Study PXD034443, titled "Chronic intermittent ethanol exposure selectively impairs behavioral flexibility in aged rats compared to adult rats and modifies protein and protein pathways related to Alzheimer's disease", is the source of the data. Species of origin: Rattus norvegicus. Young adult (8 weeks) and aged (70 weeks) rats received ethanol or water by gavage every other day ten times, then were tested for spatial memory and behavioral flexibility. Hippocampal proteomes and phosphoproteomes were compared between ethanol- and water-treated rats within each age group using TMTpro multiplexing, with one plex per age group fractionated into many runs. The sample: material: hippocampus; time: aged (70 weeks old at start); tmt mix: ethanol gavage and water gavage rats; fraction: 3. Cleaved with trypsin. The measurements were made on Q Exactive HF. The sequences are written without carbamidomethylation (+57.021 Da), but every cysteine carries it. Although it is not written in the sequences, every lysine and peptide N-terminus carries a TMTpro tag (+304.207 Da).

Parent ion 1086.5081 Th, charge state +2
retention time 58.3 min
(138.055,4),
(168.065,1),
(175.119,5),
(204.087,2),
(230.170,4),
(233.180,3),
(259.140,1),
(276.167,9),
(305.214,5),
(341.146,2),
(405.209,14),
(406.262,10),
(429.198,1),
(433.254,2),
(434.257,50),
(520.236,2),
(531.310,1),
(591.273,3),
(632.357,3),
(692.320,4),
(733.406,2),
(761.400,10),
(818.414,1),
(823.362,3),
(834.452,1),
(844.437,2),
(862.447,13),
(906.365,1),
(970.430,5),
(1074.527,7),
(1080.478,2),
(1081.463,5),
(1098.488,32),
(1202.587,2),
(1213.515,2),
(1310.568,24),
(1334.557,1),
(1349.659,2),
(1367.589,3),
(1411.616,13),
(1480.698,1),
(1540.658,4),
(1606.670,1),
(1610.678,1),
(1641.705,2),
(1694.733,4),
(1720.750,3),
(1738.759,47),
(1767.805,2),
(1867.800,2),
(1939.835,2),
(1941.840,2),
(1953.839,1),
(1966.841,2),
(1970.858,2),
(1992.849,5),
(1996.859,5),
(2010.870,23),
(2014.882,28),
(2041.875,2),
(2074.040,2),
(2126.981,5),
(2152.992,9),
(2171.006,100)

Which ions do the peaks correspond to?
175.119: y1 +R
276.167: y2 +T
405.209: y3 +E
520.236: y4 +D
591.273: y5 +A
692.320: y6 +T
823.362: y7 +M
970.430: y8 +F
1098.488: y9 +Q
1213.515: y10 +D
1310.568: y11 +P
1411.616: y12 +T
1540.658: y13 +E
1641.705: y14 +T
1738.759: y15 +P
434.257: b1 +E
531.310: b2 +P
632.357: b3 +T
761.400: b4 +E
862.447: b5 +T
1074.527: b7 +PD
1202.587: b8 +Q
1349.659: b9 +F
1480.698: b10 +M
1767.805: b13 +TAD
259.140: y2-NH3
1080.478: y9-H2O
1081.463: y9-NH3
1720.750: y15-H2O
844.437: b5-H2O
406.262: a1
733.406: a4
834.452: a5
341.146: int. PDQ
429.198: int. PTET
305.214: tag ion

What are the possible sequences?
EPTETPDQFMTADETR (prob. 0.99)

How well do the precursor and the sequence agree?
Calc. m/z 1086.5079, error +0.2 ppm.